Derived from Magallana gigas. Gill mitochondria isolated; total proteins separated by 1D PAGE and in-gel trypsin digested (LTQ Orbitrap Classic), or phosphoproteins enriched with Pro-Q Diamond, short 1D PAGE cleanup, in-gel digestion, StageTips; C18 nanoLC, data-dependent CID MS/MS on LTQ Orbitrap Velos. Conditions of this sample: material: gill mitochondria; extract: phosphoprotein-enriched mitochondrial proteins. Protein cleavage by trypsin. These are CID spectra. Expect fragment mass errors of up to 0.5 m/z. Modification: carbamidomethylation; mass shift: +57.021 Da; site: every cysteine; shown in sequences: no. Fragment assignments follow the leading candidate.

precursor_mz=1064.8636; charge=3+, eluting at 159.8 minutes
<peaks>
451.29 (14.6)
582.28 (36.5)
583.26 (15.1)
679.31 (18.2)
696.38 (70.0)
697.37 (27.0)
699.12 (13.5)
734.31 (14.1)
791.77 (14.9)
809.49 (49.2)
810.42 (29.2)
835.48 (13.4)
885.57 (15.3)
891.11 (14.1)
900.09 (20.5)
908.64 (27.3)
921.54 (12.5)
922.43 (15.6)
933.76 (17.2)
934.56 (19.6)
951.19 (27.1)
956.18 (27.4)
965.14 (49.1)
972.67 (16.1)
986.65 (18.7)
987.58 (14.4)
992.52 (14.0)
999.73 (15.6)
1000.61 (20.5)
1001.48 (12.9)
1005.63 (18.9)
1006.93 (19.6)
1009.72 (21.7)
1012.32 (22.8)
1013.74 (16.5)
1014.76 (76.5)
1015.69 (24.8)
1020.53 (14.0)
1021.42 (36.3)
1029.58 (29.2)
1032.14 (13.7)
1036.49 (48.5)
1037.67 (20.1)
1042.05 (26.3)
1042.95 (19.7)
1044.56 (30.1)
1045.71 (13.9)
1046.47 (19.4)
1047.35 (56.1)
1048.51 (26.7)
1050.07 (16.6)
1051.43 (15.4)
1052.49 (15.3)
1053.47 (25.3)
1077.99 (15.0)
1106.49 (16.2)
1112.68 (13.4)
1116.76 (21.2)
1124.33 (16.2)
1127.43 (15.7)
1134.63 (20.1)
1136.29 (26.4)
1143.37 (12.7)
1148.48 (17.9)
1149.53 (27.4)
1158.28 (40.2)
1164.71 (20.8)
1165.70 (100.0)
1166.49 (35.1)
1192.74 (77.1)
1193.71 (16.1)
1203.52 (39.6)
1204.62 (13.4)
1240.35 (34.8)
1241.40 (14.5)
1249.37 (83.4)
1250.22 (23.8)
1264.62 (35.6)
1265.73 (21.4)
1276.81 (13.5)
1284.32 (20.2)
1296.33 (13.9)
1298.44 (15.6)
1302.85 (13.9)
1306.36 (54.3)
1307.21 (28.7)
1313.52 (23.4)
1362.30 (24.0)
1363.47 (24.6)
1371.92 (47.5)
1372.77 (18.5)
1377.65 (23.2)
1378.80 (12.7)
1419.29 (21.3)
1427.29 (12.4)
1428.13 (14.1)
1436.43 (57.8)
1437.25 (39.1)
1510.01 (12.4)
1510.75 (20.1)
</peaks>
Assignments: no assignments
Top hit: none found
Precursor neutral mass: 3191.569 Da